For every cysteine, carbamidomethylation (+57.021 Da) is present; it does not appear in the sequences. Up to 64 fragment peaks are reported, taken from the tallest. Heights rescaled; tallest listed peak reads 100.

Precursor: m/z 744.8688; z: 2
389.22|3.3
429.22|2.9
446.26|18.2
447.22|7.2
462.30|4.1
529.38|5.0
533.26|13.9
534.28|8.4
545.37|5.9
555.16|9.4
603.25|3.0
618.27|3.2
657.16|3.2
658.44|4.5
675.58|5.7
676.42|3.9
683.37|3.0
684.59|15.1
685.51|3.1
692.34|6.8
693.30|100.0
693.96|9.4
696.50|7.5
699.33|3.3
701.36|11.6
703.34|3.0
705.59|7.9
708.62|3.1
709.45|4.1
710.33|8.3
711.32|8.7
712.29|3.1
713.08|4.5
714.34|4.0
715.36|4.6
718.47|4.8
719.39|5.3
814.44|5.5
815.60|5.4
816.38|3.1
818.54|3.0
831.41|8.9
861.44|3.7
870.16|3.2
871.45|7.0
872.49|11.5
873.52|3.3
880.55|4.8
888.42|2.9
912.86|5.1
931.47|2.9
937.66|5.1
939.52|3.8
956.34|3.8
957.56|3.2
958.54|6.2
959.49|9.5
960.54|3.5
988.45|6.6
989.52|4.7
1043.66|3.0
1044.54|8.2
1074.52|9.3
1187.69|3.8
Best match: SSQLDSGAPLSPSSR
ID confidence: high, 90%
Not ruled out: none
Modified residues: none; Elemental formula: C60H101N19O25; Precursor mass error: +1.0 ppm; Explained intensity: 17%; Bond coverage: 6 of 14; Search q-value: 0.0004; Protein: ubiquitinyl hydrolase 1 (Usp31, E9Q6Y8); Protein positions: 1305-1319; Neutral mass: 1487.723 Da
Fragment matches: {"y4-NH3": 429.22, "y4": 446.26, "y4 iso1": 447.22, "y5": 533.26, "b6": 618.27, "y14++": 701.36, "y8": 814.44, "y9": 871.45, "b10-NH3": 939.52, "y10": 958.54}

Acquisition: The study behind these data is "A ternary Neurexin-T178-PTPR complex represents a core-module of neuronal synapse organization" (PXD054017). Organisms in this study: Mus musculus and Rattus norvegicus. Experimental condition: material: brain membrane fraction; treatment: affinity purification with anti-GBRG2; method: Orbitrap Elite, CID top10. The enzyme used for digestion was trypsin. Expect fragment mass errors of up to 0.5 m/z.